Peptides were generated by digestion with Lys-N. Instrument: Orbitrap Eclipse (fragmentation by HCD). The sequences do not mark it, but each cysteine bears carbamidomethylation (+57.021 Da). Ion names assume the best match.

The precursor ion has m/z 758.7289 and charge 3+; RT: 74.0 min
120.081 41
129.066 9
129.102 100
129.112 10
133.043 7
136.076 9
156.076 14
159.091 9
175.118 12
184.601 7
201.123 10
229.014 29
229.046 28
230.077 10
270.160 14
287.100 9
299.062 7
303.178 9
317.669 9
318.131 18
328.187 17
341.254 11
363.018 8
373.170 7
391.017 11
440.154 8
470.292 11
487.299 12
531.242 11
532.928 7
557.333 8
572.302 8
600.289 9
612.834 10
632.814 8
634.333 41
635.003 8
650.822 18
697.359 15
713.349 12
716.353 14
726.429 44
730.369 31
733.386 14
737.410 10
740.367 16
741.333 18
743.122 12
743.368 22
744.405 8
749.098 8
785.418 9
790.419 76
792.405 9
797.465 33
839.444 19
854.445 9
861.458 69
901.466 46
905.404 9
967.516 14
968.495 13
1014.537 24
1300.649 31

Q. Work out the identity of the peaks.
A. 175.118 (y1 +R) | 303.178 (y2 +Q) | 487.299 (y4 +AL) | 634.333 (y5 +M[Oxidation]) | 317.669 (y5²⁺) | 790.419 (y7 +GV) | 861.458 (y8 +A) | 341.254 (b3 +KVI) | 470.292 (b4 +E) | 557.333 (b5 +S) | 901.466 (b8 +TQD) | 1014.537 (b9 +L) | 1300.649 (b12 +GND) | 650.822 (b12²⁺) | 726.429 (y7-CH4SO) | 797.465 (y8-CH4SO) | 270.160 (b5-H2O²⁺) | 287.100 (int GND) | 318.131 (int EST) | 129.112 (R immonium)

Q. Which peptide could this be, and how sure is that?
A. KVIESTQDLGNDLAGVM[Oxidation]ALQR [confident]

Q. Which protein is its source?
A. Spectrin beta chain, non-erythrocytic 1 (SPTBN1, Q01082), residues 976 to 996.